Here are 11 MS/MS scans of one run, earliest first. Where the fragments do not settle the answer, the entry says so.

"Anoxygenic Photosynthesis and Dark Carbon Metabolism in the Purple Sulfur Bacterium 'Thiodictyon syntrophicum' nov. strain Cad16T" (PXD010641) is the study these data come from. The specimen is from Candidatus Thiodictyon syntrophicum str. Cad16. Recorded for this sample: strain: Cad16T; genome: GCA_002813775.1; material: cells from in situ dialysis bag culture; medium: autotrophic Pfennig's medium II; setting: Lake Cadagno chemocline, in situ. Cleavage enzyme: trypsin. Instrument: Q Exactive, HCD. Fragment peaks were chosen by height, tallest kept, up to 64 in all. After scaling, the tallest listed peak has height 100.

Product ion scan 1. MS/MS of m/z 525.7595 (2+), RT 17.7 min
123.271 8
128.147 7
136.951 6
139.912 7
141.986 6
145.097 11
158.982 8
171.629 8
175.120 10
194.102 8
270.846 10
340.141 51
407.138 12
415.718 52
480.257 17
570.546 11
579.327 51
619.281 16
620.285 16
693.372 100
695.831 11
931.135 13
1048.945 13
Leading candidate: GYHNVASFR [0.99]
Calculated monoisotopic mass: 1049.5043 Da
Backbone bonds with an ion: 5 of 8
Matched peaks: 175.120 [y1], 480.257 [y4], 579.327 [y5], 693.372 [y6], 415.718 [y7²⁺], 340.141 [b3-H2O]

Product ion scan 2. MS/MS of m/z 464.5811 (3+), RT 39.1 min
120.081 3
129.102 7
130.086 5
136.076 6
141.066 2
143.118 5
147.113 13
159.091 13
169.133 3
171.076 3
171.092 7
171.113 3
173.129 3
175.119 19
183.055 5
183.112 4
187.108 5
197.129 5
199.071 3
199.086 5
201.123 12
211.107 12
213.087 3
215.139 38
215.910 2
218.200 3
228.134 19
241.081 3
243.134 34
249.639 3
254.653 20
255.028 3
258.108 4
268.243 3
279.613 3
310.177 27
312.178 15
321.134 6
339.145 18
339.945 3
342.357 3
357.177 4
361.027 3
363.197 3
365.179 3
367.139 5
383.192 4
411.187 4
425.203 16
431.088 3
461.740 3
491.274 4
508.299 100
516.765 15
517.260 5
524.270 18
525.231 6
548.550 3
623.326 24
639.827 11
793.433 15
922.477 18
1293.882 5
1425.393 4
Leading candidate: LEVQEGIDPVHR [0.99]
Calculated monoisotopic mass: 1390.7205 Da
Backbone bonds with an ion: 8 of 11
Matched peaks: 175.119 [y1], 312.178 [y2], 508.299 [y4], 254.653 [y4²⁺], 623.326 [y5], 793.433 [y7], 922.477 [y8], 461.740 [y8²⁺], 639.827 [y11²⁺], 243.134 [b2], 491.274 [y4-NH3], 516.765 [y9-H2O²⁺], 517.260 [y9-NH3²⁺], 215.139 [a2], 143.118 [internal GI-CO], 169.133 [internal PV-CO], 171.113 [internal GI], 197.129 [internal PV], 213.087 [internal DP], 228.134 [internal VQ], 258.108 [internal QE], 357.177 [internal EVQ], 383.192 [internal GIDP]

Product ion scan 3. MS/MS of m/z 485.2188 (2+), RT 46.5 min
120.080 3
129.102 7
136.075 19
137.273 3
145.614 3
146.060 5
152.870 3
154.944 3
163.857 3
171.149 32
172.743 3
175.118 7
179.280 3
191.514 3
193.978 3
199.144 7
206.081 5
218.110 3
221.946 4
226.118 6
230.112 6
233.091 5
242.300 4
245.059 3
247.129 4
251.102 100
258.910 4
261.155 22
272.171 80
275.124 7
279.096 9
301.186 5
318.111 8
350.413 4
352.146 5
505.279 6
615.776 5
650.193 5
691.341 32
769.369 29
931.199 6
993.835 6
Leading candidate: DYADMLNK [0.80]; alternatively none of these [0.20]
Matched peaks: 261.155 [y2], 505.279 [y4], 691.341 [y6], 279.096 [b2], 129.102 [y1-H2O], 251.102 [a2], 318.111 [internal ADM], 136.075 [Imm-Y]

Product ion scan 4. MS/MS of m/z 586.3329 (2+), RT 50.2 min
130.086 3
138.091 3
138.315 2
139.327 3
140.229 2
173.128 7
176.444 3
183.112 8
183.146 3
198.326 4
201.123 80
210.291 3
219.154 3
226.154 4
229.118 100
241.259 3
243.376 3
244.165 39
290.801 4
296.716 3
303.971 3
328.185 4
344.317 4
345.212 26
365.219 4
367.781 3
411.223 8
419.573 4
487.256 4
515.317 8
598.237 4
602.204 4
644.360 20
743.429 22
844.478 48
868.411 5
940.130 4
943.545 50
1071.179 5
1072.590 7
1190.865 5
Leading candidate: VEVTVEGITPK [0.99]
Calculated monoisotopic mass: 1170.6496 Da
Backbone bonds with an ion: 8 of 10
Matched peaks: 244.165 [y2], 345.212 [y3], 515.317 [y5], 644.360 [y6], 743.429 [y7], 844.478 [y8], 943.545 [y9], 1072.590 [y10], 229.118 [b2], 328.185 [b3], 130.086 [y1-NH3], 226.154 [y2-H2O], 411.223 [b4-H2O], 201.123 [a2]

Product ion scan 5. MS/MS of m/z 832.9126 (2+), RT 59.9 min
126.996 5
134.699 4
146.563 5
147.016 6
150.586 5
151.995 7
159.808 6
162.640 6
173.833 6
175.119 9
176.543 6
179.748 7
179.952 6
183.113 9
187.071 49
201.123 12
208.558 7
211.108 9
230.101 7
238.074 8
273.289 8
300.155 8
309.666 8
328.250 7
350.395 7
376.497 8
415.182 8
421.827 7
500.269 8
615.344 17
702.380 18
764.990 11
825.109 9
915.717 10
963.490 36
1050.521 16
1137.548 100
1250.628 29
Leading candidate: EVGEISSGGFSPTLER [0.90]
Calculated monoisotopic mass: 1663.8053 Da
Backbone bonds with an ion: 7 of 15
Matched peaks: 175.119 [y1], 615.344 [y5], 702.380 [y6], 963.490 [y9], 1050.521 [y10], 1137.548 [y11], 1250.628 [y12], 415.182 [b4], 211.108 [b2-H2O], 201.123 [a2], 187.071 [internal GE], 300.155 [internal GEI]

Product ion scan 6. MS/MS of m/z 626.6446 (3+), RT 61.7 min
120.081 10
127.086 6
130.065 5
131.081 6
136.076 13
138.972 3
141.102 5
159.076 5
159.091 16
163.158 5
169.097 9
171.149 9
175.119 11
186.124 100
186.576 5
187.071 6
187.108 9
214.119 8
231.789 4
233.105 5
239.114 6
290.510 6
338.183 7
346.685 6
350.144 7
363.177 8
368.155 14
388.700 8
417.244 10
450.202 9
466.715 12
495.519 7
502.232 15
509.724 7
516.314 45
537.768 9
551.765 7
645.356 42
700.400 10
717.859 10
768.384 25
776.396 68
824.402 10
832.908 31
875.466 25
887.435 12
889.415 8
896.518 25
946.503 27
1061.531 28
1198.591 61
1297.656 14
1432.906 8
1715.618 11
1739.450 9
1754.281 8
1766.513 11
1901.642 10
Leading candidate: NVETHVHDAVMEVIER [0.99]
Calculated monoisotopic mass: 1876.9101 Da
Backbone bonds with an ion: 13 of 15
Matched peaks: 175.119 [y1], 417.244 [y3], 516.314 [y4], 645.356 [y5], 776.396 [y6], 388.700 [y6²⁺], 875.466 [y7], 946.503 [y8], 1061.531 [y9], 1198.591 [y10], 1297.656 [y11], 717.859 [y12²⁺], 768.384 [y13²⁺], 832.908 [y14²⁺], 214.119 [b2], 466.715 [b8²⁺], 502.232 [b9²⁺], 551.765 [b10²⁺], 186.124 [a2], 159.076 [internal DA-CO], 187.071 [internal DA], 239.114 [internal TH], 338.183 [internal THV], 350.144 [internal ETH-H2O], 368.155 [internal ETH]

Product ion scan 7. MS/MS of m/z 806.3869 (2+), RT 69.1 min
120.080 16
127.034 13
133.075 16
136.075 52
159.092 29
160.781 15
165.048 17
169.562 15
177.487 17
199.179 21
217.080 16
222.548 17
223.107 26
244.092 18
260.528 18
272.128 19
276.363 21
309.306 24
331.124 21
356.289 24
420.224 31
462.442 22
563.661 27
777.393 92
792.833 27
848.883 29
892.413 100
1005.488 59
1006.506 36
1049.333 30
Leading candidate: YSENLLDATNAWSK [0.90]
Calculated monoisotopic mass: 1610.7577 Da
Backbone bonds with an ion: 4 of 13
Matched peaks: 420.224 [y3], 777.393 [y7], 892.413 [y8], 1005.488 [y9], 223.107 [a2], 217.080 [internal SE], 244.092 [internal EN], 331.124 [internal SEN], 136.075 [Imm-Y], 159.092 [Imm-W]

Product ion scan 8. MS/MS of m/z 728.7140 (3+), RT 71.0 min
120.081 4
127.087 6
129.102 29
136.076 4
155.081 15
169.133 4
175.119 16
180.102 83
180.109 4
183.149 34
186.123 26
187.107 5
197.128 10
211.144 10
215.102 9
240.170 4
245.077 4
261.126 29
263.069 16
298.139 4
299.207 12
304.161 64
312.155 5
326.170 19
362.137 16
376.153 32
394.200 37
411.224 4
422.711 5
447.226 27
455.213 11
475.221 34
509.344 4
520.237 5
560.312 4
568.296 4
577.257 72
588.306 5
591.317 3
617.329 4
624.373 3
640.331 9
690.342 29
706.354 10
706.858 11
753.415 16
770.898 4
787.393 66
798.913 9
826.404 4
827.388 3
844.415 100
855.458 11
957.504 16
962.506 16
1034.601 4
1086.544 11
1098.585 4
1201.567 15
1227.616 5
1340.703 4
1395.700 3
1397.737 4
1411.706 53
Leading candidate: IM[Oxidation]DVLGKPIDELGPIGTDER [0.99]
Calculated monoisotopic mass: 2183.1144 Da
Backbone bonds with an ion: 15 of 19
Matched peaks: 175.119 [y1], 304.161 [y2], 520.237 [y4], 577.257 [y5], 690.342 [y6], 787.393 [y7], 394.200 [y7²⁺], 844.415 [y8], 422.711 [y8²⁺], 957.504 [y9], 1086.544 [y10], 1201.567 [y11], 1411.706 [y13], 706.354 [y13²⁺], 798.913 [y15²⁺], 855.458 [y16²⁺], 962.506 [y18²⁺], 261.126 [b2], 376.153 [b3], 475.221 [b4], 588.306 [b5], 1098.585 [b10], 1340.703 [b12], 1397.737 [b13], 826.404 [y8-H2O], 827.388 [y8-NH3], 197.128 [b2-CH4SO], 312.155 [b3-CH4SO], 411.224 [b4-CH4SO], 447.226 [a4], 560.312 [a5], 127.087 [internal GP-CO], 155.081 [internal GP], 183.149 [internal PI-CO], 186.123 [internal GK], 187.107 [internal DV-CO], 211.144 [internal PI], 215.102 [internal DV], 245.077 [internal DE], 263.069 [internal M[Oxidation]D], 299.207 [internal LGK], 326.170 [internal PID], 362.137 [internal M[Oxidation]DV], 455.213 [internal PIDE], 568.296 [internal PIDEL], 706.858 [y13²⁺+i]

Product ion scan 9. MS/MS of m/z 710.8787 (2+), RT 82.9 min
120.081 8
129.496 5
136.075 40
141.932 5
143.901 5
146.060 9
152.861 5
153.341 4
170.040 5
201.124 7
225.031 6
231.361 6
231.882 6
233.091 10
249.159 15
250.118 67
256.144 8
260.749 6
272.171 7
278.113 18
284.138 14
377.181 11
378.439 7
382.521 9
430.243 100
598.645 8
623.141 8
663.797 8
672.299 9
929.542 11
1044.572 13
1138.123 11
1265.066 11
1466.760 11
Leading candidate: NYVDTLVSVPWK [0.90]
Calculated monoisotopic mass: 1419.7398 Da
Backbone bonds with an ion: 4 of 11
Matched peaks: 430.243 [y3], 929.542 [y8], 1044.572 [y9], 278.113 [b2], 377.181 [b3], 250.118 [a2], 256.144 [internal PW-CO], 284.138 [internal PW], 136.075 [Imm-Y]

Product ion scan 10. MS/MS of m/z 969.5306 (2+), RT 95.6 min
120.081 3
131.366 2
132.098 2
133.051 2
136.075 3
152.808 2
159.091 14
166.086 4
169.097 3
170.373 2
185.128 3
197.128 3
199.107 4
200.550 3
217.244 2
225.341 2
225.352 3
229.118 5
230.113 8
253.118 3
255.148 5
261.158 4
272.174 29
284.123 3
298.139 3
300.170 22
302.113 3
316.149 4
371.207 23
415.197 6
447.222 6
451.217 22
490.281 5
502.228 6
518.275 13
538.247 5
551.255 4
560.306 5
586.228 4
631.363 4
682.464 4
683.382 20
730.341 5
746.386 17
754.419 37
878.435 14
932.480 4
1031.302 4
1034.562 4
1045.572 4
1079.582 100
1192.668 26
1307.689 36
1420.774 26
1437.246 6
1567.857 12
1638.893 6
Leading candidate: WLAFIDLPLDAPGTGPVR [0.85]; alternatively none of these [0.15]
Calculated monoisotopic mass: 1937.0411 Da
Backbone bonds with an ion: 8 of 17
Matched peaks: 683.382 [y7], 754.419 [y8], 1079.582 [y11], 1192.668 [y12], 1307.689 [y13], 1420.774 [y14], 1567.857 [y15], 1638.893 [y16], 300.170 [b2], 371.207 [b3], 518.275 [b4], 631.363 [b5], 746.386 [b6], 272.174 [a2], 490.281 [a4], 169.097 [internal AP], 185.128 [internal LA], 197.128 [internal PV], 229.118 [internal ID], 261.158 [internal FI], 284.123 [internal DAP], 447.222 [internal AFID], 120.081 [Imm-F], 159.091 [Imm-W]

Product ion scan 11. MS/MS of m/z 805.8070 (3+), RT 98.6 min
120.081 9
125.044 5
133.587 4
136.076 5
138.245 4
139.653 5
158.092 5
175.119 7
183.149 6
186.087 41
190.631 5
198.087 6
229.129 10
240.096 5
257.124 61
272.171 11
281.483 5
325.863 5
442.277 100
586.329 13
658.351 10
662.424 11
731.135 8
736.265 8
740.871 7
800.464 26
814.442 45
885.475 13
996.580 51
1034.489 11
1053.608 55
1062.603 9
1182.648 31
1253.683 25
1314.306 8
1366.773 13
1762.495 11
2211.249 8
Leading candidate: NAALPILAATLLAEGPVTLTNVPR [0.90]
Calculated monoisotopic mass: 2414.3897 Da
Backbone bonds with an ion: 11 of 23
Matched peaks: 175.119 [y1], 272.171 [y2], 586.329 [y5], 800.464 [y7], 996.580 [y9], 1053.608 [y10], 1182.648 [y11], 1253.683 [y12], 1366.773 [y13], 186.087 [b2], 257.124 [b3], 240.096 [b3-NH3], 158.092 [a2], 229.129 [a3]